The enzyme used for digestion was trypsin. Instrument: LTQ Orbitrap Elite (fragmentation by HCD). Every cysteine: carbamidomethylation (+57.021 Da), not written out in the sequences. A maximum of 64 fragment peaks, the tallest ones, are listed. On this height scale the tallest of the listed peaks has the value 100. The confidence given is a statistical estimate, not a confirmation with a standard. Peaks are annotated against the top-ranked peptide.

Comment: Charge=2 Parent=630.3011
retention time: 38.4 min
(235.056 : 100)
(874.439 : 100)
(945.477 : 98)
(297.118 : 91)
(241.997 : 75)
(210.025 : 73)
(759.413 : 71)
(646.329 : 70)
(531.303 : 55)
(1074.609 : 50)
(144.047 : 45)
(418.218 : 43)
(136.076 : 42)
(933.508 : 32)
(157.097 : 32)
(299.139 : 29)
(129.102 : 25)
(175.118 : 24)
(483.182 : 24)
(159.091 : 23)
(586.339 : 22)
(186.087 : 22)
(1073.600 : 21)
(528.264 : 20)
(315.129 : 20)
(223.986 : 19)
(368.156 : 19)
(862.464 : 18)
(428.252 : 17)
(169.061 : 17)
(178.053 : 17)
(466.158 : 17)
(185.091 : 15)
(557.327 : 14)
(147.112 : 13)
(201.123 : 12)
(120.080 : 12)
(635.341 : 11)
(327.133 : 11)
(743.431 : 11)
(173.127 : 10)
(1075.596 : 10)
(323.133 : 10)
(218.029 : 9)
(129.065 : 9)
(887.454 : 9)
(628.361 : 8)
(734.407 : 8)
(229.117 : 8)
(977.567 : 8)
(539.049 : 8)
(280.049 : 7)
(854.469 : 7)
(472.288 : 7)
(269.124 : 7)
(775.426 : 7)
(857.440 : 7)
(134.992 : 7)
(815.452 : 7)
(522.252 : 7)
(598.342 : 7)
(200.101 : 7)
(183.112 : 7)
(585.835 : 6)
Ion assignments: 175.12 [y1 +R] | 418.22 [y3 +GW] | 531.30 [y4 +L] | 646.33 [y5 +D] | 759.41 [y6 +L] | 874.44 [y7 +D] | 945.48 [y8 +A] | 315.13 [b3 +EGQ] | 528.26 [y9-H2O++] | 169.06 [b2-H2O] | 297.12 [b3-H2O] | 368.16 [b4-H2O] | 483.18 [b5-H2O] | 186.09 [internal GQ] | 200.10 [internal QA] | 201.12 [internal DL-CO] | 229.12 [internal DL] | 159.09 [imm. W]
Plausible peptides:
1. EGQADLDLGWR - 99%
Modified residues: none
Chemical formula: C54H82N16O19
Precursor error: -5.2 ppm
Cleavages seen: 7 of 10
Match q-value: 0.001
Observed mass: 1258.588 Da
Order not fixed by the main ion series: E1-Q3, G9-W10